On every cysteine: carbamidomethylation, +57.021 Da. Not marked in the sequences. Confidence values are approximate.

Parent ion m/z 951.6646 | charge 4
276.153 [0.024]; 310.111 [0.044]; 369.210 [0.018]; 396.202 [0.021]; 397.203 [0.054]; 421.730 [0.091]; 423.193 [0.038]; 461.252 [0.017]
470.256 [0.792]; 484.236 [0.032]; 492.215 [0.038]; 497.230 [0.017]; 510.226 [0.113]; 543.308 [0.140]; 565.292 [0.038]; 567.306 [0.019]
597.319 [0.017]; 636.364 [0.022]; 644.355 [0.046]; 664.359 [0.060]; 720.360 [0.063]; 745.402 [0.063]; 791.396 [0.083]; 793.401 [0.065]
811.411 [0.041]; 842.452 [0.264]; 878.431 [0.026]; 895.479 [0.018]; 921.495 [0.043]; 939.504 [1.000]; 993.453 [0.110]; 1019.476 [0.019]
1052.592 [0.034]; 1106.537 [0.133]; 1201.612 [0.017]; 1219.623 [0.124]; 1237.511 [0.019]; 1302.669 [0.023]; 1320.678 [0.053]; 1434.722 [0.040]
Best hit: GHDLSPLASDILTNTS[+79.9663]GS[+79.9663]MDEGDDYLPPTTPAVEK
Certainty: 35%
Other candidates: GHDLSPLASDILTNT[+79.9663]S[+79.9663]GSMDEGDDYLPPTTPAVEK (20%); GHDLSPLASDILTNT[+79.9663]SGS[+79.9663]MDEGDDYLPPTTPAVEK (15%); GHDLSPLASDILTNTS[+79.9663]GSMDEGDDY[+79.9663]LPPTTPAVEK (10%); something else (20%)
These differ only in where the modification sits.
Precursor neutral mass: 3802.629 Da
Annotated peaks (first sequence):
y2	276.153
b3	310.111
internal-SPLA	369.210
b8++	396.202
internal-PPTT	397.203
y8++	421.730
b4	423.193
y9-H2O++	461.252
y9++	470.256
internal-PLASD	484.236
b5-H2O	492.215
b10++	497.230
b5	510.226
y5	543.308
internal-PPTTPA	565.292
internal-PTTPAV	567.306
internal-PLASDI	597.319
y6	644.355
b7	720.360
y7	745.402
b8	791.396
y8	842.452
b9	878.431
y9-H2O	921.495
y9	939.504
b10	993.453
y10	1052.592
b11	1106.537
b12-H2O	1201.612
b12	1219.623

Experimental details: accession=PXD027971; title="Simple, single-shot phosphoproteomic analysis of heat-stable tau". The study covers Macaca mulatta and Rattus norvegicus. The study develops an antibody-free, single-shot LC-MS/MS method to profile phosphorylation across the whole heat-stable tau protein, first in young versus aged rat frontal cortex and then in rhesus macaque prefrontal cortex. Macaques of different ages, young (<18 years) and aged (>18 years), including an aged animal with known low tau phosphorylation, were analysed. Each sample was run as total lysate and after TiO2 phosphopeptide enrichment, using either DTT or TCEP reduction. The proteins were cleaved with trypsin. The data come from Q Exactive.